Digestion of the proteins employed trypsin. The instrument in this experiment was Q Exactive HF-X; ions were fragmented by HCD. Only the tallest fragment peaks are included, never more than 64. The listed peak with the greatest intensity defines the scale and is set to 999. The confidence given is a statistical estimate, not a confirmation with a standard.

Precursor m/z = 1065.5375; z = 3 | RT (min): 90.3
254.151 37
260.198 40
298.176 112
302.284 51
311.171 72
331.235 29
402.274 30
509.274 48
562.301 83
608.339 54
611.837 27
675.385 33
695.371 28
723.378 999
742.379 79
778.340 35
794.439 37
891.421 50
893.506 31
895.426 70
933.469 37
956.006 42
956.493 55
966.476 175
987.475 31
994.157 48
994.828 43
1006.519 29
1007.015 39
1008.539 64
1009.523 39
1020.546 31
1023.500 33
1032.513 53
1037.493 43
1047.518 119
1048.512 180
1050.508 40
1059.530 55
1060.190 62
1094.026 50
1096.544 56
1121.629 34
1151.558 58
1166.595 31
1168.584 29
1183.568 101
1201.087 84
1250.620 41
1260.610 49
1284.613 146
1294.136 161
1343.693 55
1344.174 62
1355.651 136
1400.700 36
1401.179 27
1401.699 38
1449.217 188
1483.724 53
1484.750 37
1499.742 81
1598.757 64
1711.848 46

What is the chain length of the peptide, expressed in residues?
The peptide is 29 residues long.

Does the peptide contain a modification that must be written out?
Yes. Mods: carbamidomethylation on C13 and carbamidomethylation on C25.

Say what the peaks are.
260.198 y2; 331.235 y3; 402.274 y4; 562.301 y5; 675.385 y6; 933.469 y8; 1096.544 y9; 1183.568 y10; 1284.613 y11; 1355.651 y12; 742.379 y13 2+; 1598.757 y14; 1037.493 y18 2+; 1094.026 y19 2+; 1151.558 y20 2+; 1201.087 y21 2+; 1250.620 y22 2+; 1294.136 y23 2+; 1400.700 y25 2+; 1449.217 y26 2+; 966.476 y26 3+; 1499.742 y27 2+; 1032.513 y28 3+; 298.176 b3; 509.274 b5; 608.339 b6; 695.371 b7; 794.439 b8; 893.506 b9; 1008.539 b10; 1121.629 b11; 1483.724 b14; 1711.848 b16; 956.006 b18 2+; 1006.519 b19 2+; 1260.610 b23 2+; 1059.530 parent-H2O 3+; 311.171 PNV internal; 1007.015 b19 2+ isotope

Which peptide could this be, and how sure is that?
{"VPTPNVSVVDLTC(+57.02)TLDKATSYEEIC(+57.02)AAIK": 0.99}